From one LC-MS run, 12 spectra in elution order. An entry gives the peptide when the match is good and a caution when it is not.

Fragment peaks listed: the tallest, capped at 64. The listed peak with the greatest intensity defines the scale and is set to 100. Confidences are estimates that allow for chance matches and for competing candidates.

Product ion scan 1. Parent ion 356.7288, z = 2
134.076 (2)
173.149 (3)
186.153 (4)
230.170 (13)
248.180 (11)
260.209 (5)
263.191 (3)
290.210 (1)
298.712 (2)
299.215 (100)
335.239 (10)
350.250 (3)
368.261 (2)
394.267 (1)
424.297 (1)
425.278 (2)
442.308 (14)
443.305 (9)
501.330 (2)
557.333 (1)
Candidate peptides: no peptide assigned

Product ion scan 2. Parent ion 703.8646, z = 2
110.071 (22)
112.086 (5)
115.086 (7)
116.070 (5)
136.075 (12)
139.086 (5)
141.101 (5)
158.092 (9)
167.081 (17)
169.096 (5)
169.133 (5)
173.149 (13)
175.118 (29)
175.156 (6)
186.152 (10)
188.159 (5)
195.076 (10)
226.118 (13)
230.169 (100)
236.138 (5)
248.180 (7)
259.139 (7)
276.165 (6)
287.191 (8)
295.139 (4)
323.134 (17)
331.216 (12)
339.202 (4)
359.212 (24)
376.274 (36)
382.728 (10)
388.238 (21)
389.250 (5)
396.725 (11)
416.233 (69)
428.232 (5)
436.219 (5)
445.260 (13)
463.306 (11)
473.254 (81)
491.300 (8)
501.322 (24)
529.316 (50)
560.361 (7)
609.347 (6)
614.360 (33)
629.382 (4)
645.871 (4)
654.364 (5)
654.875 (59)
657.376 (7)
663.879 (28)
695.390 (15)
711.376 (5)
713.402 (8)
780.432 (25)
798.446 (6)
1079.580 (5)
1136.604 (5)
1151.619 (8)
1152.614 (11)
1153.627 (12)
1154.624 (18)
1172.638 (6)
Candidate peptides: unidentified

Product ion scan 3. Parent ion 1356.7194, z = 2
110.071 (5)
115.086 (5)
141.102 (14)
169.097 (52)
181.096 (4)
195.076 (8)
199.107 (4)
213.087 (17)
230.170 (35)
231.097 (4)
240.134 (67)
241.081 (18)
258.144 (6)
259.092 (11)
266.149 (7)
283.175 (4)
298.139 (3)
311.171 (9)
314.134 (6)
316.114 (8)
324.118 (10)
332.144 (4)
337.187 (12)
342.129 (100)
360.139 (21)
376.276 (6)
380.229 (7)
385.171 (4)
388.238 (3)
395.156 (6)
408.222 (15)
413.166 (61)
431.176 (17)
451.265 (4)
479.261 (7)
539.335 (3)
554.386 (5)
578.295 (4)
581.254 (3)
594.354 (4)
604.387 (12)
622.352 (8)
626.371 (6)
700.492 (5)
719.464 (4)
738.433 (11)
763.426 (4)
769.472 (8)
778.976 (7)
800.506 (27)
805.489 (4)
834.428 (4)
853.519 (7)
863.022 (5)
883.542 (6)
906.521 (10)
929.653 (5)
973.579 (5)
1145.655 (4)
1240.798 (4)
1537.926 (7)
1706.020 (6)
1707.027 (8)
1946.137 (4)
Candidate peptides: unassigned

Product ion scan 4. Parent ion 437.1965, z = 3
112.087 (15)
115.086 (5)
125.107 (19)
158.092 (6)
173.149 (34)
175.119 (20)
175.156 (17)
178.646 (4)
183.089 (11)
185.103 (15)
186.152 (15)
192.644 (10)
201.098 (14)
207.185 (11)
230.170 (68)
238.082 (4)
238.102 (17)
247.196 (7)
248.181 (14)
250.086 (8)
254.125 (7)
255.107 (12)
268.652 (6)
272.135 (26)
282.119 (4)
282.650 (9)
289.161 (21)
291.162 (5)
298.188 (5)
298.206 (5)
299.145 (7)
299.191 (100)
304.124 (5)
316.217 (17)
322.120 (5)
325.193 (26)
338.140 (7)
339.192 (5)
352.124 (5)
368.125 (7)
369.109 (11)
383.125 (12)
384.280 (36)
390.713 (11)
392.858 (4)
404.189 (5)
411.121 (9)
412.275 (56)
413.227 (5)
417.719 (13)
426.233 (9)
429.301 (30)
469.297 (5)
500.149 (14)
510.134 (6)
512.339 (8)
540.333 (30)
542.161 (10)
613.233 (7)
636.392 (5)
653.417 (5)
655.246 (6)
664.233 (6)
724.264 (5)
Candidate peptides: unassigned

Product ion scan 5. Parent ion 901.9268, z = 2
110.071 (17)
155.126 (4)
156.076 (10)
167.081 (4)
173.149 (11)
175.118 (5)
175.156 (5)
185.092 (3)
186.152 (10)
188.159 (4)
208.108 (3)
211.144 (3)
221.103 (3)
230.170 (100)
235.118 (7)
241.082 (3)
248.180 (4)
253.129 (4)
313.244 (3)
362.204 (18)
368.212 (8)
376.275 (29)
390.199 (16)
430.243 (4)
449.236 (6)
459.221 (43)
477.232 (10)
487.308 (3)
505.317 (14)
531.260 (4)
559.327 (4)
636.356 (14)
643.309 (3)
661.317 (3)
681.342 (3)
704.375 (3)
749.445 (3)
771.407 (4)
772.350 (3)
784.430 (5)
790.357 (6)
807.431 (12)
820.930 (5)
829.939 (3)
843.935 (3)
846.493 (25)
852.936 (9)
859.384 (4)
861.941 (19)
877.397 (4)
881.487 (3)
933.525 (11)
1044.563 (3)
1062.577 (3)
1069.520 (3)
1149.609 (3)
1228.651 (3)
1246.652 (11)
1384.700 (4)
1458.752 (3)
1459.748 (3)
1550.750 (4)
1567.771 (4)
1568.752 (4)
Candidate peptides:
1. [TMT6plex]-C[Carbamidomethyl]S[Phospho]PSESPLMEK[TMT6plex] | 85%
2. [TMT6plex]-C[Carbamidomethyl]SPSES[Phospho]PLMEK[TMT6plex] | 10%
These differ only in where the modification sits.
Fragment ions (first sequence):
110.071 (17) <n/a>
155.126 (4) <n/a>
156.076 (10) <n/a>
167.081 (4) <n/a>
173.149 (11) <n/a>
175.118 (5) <n/a>
175.156 (5) <n/a>
185.092 (3) <n/a>
186.152 (10) <n/a>
188.159 (4) <n/a>
208.108 (3) <n/a>
211.144 (3) <n/a>
221.103 (3) <n/a>
230.170 (100) <whole tag>
235.118 (7) <n/a>
241.082 (3) <n/a>
248.180 (4) <n/a>
253.129 (4) <n/a>
313.244 (3) <n/a>
362.204 (18) <a1>
368.212 (8) <n/a>
376.275 (29) <y1>
390.199 (16) <b1>
430.243 (4) <n/a>
449.236 (6) <n/a>
459.221 (43) <b2-H3PO4>
477.232 (10) <n/a>
487.308 (3) <y2-H2O>
505.317 (14) <y2>
531.260 (4) <n/a>
559.327 (4) <n/a>
636.356 (14) <y3>
643.309 (3) <b4-H3PO4>
661.317 (3) <n/a>
681.342 (3) <n/a>
704.375 (3) <n/a>
749.445 (3) <y4>
771.407 (4) <n/a>
772.350 (3) <b5-H3PO4>
784.430 (5) <n/a>
790.357 (6) <n/a>
807.431 (12) <n/a>
820.930 (5) <n/a>
829.939 (3) <n/a>
843.935 (3) <n/a>
846.493 (25) <y5>
852.936 (9) <precursor-H3PO4++>
859.384 (4) <b6-H3PO4>
861.941 (19) <n/a>
877.397 (4) <n/a>
881.487 (3) <n/a>
933.525 (11) <y6>
1044.563 (3) <y7-H2O>
1062.577 (3) <y7>
1069.520 (3) <b8-H3PO4>
1149.609 (3) <y8>
1228.651 (3) <y9-H2O>
1246.652 (11) <y9>
1384.700 (4) <n/a>
1458.752 (3) <n/a>
1459.748 (3) <n/a>
1550.750 (4) <n/a>
1567.771 (4) <n/a>
1568.752 (4) <n/a>

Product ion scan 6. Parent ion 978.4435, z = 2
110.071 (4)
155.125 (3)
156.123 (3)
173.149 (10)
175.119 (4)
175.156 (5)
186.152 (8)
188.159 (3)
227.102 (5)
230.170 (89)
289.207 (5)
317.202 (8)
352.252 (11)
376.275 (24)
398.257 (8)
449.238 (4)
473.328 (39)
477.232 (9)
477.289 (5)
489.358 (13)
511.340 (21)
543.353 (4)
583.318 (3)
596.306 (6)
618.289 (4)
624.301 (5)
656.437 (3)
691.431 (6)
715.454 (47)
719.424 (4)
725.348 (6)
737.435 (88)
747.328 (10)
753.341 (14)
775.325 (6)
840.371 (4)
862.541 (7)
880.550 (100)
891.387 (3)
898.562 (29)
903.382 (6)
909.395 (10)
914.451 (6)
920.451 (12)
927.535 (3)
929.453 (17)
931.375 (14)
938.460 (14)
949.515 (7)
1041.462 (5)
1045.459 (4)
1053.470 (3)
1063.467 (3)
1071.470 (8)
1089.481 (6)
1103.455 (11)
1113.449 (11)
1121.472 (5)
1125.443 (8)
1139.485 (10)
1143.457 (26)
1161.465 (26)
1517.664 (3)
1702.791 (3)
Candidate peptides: unidentified

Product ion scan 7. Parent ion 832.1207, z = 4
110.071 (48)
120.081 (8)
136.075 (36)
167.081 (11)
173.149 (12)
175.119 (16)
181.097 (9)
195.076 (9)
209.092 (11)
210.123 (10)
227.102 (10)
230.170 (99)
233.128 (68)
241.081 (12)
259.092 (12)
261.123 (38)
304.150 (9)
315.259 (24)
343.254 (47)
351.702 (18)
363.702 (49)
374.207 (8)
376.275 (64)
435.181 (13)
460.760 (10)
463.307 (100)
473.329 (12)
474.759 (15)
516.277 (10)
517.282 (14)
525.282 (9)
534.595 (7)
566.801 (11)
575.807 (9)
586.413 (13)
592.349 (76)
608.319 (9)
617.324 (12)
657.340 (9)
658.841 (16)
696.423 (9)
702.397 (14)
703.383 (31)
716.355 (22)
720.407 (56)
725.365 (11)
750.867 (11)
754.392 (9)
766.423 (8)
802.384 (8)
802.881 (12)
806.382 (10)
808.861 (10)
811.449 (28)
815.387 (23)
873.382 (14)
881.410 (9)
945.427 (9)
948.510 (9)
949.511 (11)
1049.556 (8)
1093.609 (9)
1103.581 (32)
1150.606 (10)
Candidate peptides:
1. [TMT6plex]-LPQQDHTTT[Phospho]TDS[Phospho]EMEEPYLQESK[TMT6plex] | 60%
2. [TMT6plex]-LPQQDHTTT[Phospho]T[Phospho]DSEMEEPYLQESK[TMT6plex] | 15%
3. [TMT6plex]-LPQQDHTT[Phospho]TTDS[Phospho]EMEEPYLQESK[TMT6plex] | 10%
4. [TMT6plex]-LPQQDHTTTT[Phospho]DS[Phospho]EMEEPYLQESK[TMT6plex] | 5%
These differ only in where the modification sits.
Fragment ions (first sequence):
110.071 (48) <immonium H>
120.081 (8) <n/a>
136.075 (36) <immonium Y>
167.081 (11) <n/a>
173.149 (12) <n/a>
175.119 (16) <n/a>
181.097 (9) <n/a>
195.076 (9) <n/a>
209.092 (11) <internal-EP-H2O>
210.123 (10) <n/a>
227.102 (10) <internal-EP>
230.170 (99) <whole tag>
233.128 (68) <internal-PY-CO>
241.081 (12) <internal-EE-H2O>
259.092 (12) <internal-EE>
261.123 (38) <internal-PY>
304.150 (9) <n/a>
315.259 (24) <a1>
343.254 (47) <b1>
351.702 (18) <y4-H2O++>
363.702 (49) <n/a>
374.207 (8) <internal-PYL>
376.275 (64) <y1>
435.181 (13) <n/a>
460.760 (10) <n/a>
463.307 (100) <y2>
473.329 (12) <n/a>
474.759 (15) <b6++>
516.277 (10) <b7-H2O++>
517.282 (14) <n/a>
525.282 (9) <b7++>
534.595 (7) <n/a>
566.801 (11) <b8-H2O++>
575.807 (9) <b8++>
586.413 (13) <n/a>
592.349 (76) <y3>
608.319 (9) <n/a>
617.324 (12) <b9-H3PO4++>
657.340 (9) <n/a>
658.841 (16) <n/a>
696.423 (9) <b4>
702.397 (14) <y4-H2O>
703.383 (31) <y4-NH3>
716.355 (22) <n/a>
720.407 (56) <y4>
725.365 (11) <b11-H3PO4++>
750.867 (11) <n/a>
754.392 (9) <n/a>
766.423 (8) <n/a>
802.384 (8) <n/a>
802.881 (12) <n/a>
806.382 (10) <n/a>
808.861 (10) <b12-H3PO4++>
811.449 (28) <b5>
815.387 (23) <n/a>
873.382 (14) <b13-H3PO4++>
881.410 (9) <n/a>
945.427 (9) <n/a>
948.510 (9) <b6>
949.511 (11) <n/a>
1049.556 (8) <b7>
1093.609 (9) <y7>
1103.581 (32) <n/a>
1150.606 (10) <b8>

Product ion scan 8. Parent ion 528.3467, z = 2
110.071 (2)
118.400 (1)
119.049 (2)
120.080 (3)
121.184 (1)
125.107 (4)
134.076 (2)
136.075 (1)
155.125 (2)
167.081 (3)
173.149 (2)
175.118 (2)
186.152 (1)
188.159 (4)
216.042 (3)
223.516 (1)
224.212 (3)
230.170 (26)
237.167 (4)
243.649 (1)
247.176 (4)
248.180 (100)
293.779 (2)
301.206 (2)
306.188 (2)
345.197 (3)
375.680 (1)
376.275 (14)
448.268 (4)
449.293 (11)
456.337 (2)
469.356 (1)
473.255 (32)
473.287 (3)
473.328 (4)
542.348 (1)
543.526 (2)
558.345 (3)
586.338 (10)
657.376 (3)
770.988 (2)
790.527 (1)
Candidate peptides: not identified

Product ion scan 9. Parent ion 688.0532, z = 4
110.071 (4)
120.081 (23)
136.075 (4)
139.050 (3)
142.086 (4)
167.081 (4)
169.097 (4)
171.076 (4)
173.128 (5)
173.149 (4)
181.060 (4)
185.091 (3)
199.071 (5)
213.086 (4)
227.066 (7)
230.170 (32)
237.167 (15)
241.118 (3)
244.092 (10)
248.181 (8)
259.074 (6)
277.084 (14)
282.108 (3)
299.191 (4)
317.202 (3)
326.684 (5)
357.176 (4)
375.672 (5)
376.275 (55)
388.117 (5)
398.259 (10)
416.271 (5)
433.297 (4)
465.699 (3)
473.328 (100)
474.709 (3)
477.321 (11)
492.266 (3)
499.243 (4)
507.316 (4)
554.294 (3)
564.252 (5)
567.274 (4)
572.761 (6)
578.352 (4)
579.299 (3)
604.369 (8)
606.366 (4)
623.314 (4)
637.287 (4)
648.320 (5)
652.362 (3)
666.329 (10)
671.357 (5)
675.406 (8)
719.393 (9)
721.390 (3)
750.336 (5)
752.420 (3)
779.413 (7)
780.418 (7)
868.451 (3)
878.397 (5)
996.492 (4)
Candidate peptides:
1. [TMT6plex]-S[Phospho]VAS[Phospho]NQSEM[Oxidation]EFSSLQDMPK[TMT6plex] | 85%
2. other | 15%
Fragment ions:
110.071 (4) <n/a>
120.081 (23) <immonium F>
136.075 (4) <n/a>
139.050 (3) <n/a>
142.086 (4) <n/a>
167.081 (4) <n/a>
169.097 (4) <n/a>
171.076 (4) <n/a>
173.128 (5) <n/a>
173.149 (4) <n/a>
181.060 (4) <n/a>
185.091 (3) <n/a>
199.071 (5) <n/a>
213.086 (4) <n/a>
227.066 (7) <n/a>
230.170 (32) <whole tag>
237.167 (15) <y2++>
241.118 (3) <n/a>
244.092 (10) <internal-QD>
248.181 (8) <n/a>
259.074 (6) <internal-EM[Oxidation]-H2O>
277.084 (14) <internal-EM[Oxidation]>
282.108 (3) <n/a>
299.191 (4) <n/a>
317.202 (3) <n/a>
326.684 (5) <n/a>
357.176 (4) <internal-LQD>
375.672 (5) <n/a>
376.275 (55) <y1>
388.117 (5) <n/a>
398.259 (10) <b2-H3PO4>
416.271 (5) <n/a>
433.297 (4) <n/a>
465.699 (3) <n/a>
473.328 (100) <y2>
474.709 (3) <n/a>
477.321 (11) <n/a>
492.266 (3) <n/a>
499.243 (4) <n/a>
507.316 (4) <n/a>
554.294 (3) <n/a>
564.252 (5) <n/a>
567.274 (4) <b3>
572.761 (6) <n/a>
578.352 (4) <n/a>
579.299 (3) <n/a>
604.369 (8) <y3>
606.366 (4) <n/a>
623.314 (4) <n/a>
637.287 (4) <n/a>
648.320 (5) <n/a>
652.362 (3) <n/a>
666.329 (10) <n/a>
671.357 (5) <n/a>
675.406 (8) <n/a>
719.393 (9) <y4>
721.390 (3) <n/a>
750.336 (5) <b5-H3PO4>
752.420 (3) <n/a>
779.413 (7) <n/a>
780.418 (7) <n/a>
868.451 (3) <n/a>
878.397 (5) <b6-H3PO4>
996.492 (4) <n/a>

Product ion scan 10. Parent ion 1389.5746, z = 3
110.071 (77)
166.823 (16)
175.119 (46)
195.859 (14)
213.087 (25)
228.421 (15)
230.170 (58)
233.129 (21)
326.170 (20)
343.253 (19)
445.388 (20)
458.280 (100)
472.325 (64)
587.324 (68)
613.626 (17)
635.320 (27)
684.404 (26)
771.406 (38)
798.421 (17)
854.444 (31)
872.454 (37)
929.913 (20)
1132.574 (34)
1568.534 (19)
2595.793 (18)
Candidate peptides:
1. [TMT6plex]-IDEPSTPYHS[Phospho]MMGDDEDAC[Carbamidomethyl]SDTEATEAM[Oxidation]APDILAR | 20%
2. [TMT6plex]-IDEPSTPYHSM[Oxidation]MGDDEDAC[Carbamidomethyl]S[Phospho]DTEATEAMAPDILAR | 15%
3. [TMT6plex]-IDEPSTPYHS[Phospho]MM[Oxidation]GDDEDAC[Carbamidomethyl]SDTEATEAMAPDILAR | 15%
4. [TMT6plex]-IDEPSTPYHSM[Oxidation]MGDDEDAC[Carbamidomethyl]SDTEAT[Phospho]EAMAPDILAR | 15%
5. other | 35%
These differ only in where the modification sits.
Fragment ions (first sequence):
110.071 (77) <immonium H>
166.823 (16) <n/a>
175.119 (46) <y1>
195.859 (14) <n/a>
213.087 (25) <internal-PD>
228.421 (15) <n/a>
230.170 (58) <whole tag>
233.129 (21) <n/a>
326.170 (20) <internal-PDI>
343.253 (19) <b1>
445.388 (20) <n/a>
458.280 (100) <b2>
472.325 (64) <y4>
587.324 (68) <b3>
613.626 (17) <n/a>
635.320 (27) <b9++>
684.404 (26) <y6>
771.406 (38) <b5>
798.421 (17) <n/a>
854.444 (31) <b6-H2O>
872.454 (37) <b6>
929.913 (20) <n/a>
1132.574 (34) <b8>
1568.534 (19) <n/a>
2595.793 (18) <n/a>

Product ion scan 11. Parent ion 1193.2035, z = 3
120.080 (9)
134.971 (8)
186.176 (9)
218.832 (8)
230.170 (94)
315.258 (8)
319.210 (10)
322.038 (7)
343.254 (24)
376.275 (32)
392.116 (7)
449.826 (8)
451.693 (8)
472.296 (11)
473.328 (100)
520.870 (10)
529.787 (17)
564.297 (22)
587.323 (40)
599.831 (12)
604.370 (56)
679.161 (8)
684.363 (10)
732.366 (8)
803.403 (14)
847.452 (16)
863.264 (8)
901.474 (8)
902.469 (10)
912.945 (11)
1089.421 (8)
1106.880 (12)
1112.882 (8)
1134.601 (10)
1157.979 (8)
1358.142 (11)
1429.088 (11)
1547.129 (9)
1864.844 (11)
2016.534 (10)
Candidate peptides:
1. [TMT6plex]-LEDSEVRS[Phospho]VASNQS[Phospho]EM[Oxidation]EFSSLQDMPK[TMT6plex] | 45%
2. [TMT6plex]-LEDSEVRS[Phospho]VAS[Phospho]NQSEM[Oxidation]EFSSLQDMPK[TMT6plex] | 35%
3. other | 20%
These differ only in where the modification sits.
Fragment ions (first sequence):
120.080 (9) <immonium F>
134.971 (8) <n/a>
186.176 (9) <n/a>
218.832 (8) <n/a>
230.170 (94) <whole tag>
315.258 (8) <a1>
319.210 (10) <n/a>
322.038 (7) <n/a>
343.254 (24) <b1>
376.275 (32) <y1>
392.116 (7) <n/a>
449.826 (8) <n/a>
451.693 (8) <n/a>
472.296 (11) <b2>
473.328 (100) <y2>
520.870 (10) <n/a>
529.787 (17) <b7++>
564.297 (22) <b8-H3PO4++>
587.323 (40) <b3>
599.831 (12) <n/a>
604.370 (56) <y3>
679.161 (8) <n/a>
684.363 (10) <n/a>
732.366 (8) <n/a>
803.403 (14) <b5>
847.452 (16) <y5>
863.264 (8) <n/a>
901.474 (8) <n/a>
902.469 (10) <b6>
912.945 (11) <n/a>
1089.421 (8) <n/a>
1106.880 (12) <n/a>
1112.882 (8) <n/a>
1134.601 (10) <y8>
1157.979 (8) <n/a>
1358.142 (11) <n/a>
1429.088 (11) <n/a>
1547.129 (9) <n/a>
1864.844 (11) <n/a>
2016.534 (10) <n/a>

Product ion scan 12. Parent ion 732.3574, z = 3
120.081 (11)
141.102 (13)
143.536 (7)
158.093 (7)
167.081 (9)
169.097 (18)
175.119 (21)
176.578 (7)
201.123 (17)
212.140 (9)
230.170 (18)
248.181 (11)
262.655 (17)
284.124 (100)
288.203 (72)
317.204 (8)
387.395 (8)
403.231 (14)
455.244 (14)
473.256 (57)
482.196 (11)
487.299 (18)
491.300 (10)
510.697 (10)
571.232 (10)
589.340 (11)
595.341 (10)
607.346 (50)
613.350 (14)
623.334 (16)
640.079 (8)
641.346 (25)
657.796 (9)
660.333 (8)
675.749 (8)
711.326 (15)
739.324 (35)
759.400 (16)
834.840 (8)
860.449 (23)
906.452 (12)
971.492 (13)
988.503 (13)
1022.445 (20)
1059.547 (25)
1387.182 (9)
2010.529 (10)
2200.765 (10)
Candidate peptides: not identified

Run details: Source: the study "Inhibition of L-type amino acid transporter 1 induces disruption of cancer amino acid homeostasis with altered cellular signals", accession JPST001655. The sample derives from Homo sapiens. The sample: material: biliary tract cancer cells; strain: KKU-100; time: 15 min; extract: Fe(III)-IMAC phosphopeptide enrichment. Digestion of the proteins employed trypsin. Instrument of acquisition: Q Exactive.